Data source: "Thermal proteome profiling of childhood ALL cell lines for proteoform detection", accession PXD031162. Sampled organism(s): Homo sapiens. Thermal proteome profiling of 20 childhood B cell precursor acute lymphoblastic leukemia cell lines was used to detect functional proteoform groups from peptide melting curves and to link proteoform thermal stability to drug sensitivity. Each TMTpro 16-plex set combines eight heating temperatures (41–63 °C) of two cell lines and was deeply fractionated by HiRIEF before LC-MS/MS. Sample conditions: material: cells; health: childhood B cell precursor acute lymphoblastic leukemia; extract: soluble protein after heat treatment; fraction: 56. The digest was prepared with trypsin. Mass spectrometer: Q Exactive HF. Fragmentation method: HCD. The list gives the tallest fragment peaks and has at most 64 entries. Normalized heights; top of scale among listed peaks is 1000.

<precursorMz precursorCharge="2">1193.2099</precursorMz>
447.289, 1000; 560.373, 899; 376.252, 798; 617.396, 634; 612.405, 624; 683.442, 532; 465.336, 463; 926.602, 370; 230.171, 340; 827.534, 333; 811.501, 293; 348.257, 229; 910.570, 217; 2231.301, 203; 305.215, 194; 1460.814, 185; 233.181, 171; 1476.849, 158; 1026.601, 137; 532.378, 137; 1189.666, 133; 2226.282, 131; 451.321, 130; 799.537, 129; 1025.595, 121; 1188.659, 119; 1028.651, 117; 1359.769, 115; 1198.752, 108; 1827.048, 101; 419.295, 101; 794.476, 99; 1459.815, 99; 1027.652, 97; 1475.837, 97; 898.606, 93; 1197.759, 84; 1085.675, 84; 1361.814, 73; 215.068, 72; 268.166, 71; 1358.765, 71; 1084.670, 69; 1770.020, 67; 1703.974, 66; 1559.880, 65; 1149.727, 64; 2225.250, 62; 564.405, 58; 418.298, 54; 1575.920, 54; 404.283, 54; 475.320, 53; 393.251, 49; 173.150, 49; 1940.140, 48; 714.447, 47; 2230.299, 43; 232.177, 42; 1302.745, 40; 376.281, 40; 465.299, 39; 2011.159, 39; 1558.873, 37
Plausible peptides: no reliable match
Measured neutral mass: 2384.405 Da